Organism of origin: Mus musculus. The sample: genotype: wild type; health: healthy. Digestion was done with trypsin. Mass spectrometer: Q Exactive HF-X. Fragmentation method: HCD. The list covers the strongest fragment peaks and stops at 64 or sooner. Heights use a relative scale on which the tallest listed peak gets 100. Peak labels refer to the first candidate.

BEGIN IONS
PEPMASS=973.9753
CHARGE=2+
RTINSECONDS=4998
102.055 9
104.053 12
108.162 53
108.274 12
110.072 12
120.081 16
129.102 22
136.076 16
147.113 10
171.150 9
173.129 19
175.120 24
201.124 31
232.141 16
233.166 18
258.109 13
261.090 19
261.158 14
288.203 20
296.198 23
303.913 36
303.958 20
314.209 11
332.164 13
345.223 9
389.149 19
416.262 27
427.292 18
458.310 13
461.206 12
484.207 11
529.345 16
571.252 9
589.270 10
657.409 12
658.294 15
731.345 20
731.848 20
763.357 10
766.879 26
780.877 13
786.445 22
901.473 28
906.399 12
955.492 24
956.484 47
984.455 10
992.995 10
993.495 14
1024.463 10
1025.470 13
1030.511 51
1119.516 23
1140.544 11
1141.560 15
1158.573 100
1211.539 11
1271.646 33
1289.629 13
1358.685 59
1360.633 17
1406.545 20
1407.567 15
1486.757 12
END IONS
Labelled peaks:
* 175.120 = y1+
* 288.203 = y2+
* 416.262 = y3+
* 529.345 = y4+
* 657.409 = y5+
* 786.445 = y6+
* 901.473 = y7+
* 1030.511 = y8+
* 1158.573 = y9+
* 1271.646 = y10+
* 1358.685 = y11+
* 1486.757 = y12+
* 201.124 = b2+
* 332.164 = b3+
* 461.206 = b4+
* 589.270 = b5+
* 1140.544 = y9-H2O+
* 1141.560 = y9-NH3+
* 571.252 = b5-H2O+
* 658.294 = b6-H2O+
* 173.129 = a2+
* 258.109 = internal EQ
* 261.090 = internal ME
* 389.149 = internal MEQ
* 102.055 = imm. E
* 104.053 = imm. M
Peptide call: SLMEQSIQEDEQLQLR [near certain, 99%]
Mods: none
Elemental formula: C80H135N23O31S
Cleavages seen: 14 of 15
From protein: Fermitin family homolog 1 (Fermt1, P59113)
Residues: 256-271
Stretches of unproven order: S1-L2